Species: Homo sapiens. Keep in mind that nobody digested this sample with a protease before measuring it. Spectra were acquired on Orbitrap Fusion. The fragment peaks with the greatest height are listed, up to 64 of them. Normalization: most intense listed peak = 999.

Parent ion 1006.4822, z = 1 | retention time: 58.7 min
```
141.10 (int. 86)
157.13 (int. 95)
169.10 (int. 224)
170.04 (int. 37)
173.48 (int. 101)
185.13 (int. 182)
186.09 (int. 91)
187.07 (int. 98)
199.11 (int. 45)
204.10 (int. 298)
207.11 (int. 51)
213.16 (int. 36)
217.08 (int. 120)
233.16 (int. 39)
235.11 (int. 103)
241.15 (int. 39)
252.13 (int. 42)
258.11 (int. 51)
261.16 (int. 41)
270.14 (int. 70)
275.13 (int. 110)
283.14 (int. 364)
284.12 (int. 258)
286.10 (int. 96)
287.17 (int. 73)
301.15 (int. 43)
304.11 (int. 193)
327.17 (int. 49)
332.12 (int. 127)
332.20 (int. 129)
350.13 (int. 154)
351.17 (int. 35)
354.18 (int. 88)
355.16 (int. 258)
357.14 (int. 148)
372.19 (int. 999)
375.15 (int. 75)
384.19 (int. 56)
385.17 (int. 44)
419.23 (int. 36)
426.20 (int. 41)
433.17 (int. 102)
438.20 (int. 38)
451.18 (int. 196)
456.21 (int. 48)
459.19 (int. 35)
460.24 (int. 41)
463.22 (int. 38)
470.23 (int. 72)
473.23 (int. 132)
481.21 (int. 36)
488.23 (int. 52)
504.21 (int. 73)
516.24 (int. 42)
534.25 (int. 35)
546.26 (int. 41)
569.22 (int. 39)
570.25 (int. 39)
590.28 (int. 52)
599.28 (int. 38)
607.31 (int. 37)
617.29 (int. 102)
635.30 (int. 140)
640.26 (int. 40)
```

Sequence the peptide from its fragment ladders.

The precursor m/z of 1006.4822 at charge 1+ translates to a neutral mass of 1005.475 Da.

y ions in order from the C-terminus, measured from water plus a proton (19.018):
y2 204.10: +185.08 = a gap that may be A + N, or G + Q (this step gives no order)
y3 275.13: +71.03 = A
y4 372.19: +97.06 = P
y5 473.23: +101.04 = T
MH+ exceeds the last y ion by 533.25, corresponding to an unassigned stretch

The b ions, taken from the N-terminus, build up from a proton (1.007):
b2 185.13: +184.12 = a gap that may be A + L/I (this step gives no order)
b3 332.20: +147.07 = F
b4 419.23: +87.03 = S
b5 534.25: +115.02 = D
b6 635.30: +101.05 = T

These steps get as far as <184.12>FSDTPA<185.08>, leaving the gaps open.

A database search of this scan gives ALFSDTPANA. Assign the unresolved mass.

184.12 Da is AL, whose residues add up to 184.121.
185.08 Da is NA, whose residues add up to 185.080.
Peptide mass: 1005.477 Da (calculated).

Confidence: 0.99
Identified fragments:
157.13 a2
185.13 b2
186.09 y2-H2O
204.10 y2
252.13 internal TPA-H2O
270.14 internal TPA
275.13 y3
283.14 internal PAN
286.10 internal SDT-H2O
304.11 internal SDT
332.12 internal FSD-H2O
332.20 b3
350.13 internal FSD
354.18 y4-H2O
372.19 y4
384.19 internal TPAN
385.17 internal DTPA
419.23 b4
451.18 internal FSDT
456.21 y5-NH3
463.22 internal LFSD
473.23 y5
516.24 b5-H2O
534.25 b5
570.25 y6-H2O
607.31 a6
617.29 b6-H2O
635.30 b6